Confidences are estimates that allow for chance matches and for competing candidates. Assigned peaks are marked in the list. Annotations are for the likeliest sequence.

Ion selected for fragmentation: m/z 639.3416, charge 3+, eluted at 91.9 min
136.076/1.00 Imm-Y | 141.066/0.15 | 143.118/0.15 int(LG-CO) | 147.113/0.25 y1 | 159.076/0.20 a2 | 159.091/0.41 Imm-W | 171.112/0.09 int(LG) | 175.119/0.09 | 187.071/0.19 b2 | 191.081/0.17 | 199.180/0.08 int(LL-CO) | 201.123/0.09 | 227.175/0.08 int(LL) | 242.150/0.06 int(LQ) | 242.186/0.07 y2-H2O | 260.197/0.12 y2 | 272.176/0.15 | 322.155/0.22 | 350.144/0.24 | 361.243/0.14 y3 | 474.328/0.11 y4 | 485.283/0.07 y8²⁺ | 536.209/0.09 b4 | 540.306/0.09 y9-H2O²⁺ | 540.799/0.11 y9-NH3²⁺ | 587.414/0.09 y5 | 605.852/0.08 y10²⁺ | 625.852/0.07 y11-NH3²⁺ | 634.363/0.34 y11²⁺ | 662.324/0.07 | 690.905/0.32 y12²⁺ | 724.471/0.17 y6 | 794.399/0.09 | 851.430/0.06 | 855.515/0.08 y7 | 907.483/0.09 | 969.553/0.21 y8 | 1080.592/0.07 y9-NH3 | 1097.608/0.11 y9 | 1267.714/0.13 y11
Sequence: GEYWLGLQNMHLLTLK
Confidence: 0.99
Chemical formula: C89H138N22O23S; Calculated mass: 1915.0026 Da; Cleavages seen: 13 of 15; Protein: Microfibril-associated glycoprotein 4 (MFAP4, P55083); Location: 108-123; Observed mass: 1915.003 Da; Order not fixed by the main ion series: G1-E2, Y3-W4

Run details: The sample is from Homo sapiens. The sample: material: lung tissue; clinical group: adjacent non-malignant lung tissue; method: nanoLC-MS/MS, Q Exactive Plus, data-dependent, label-free. Dissociation method: HCD.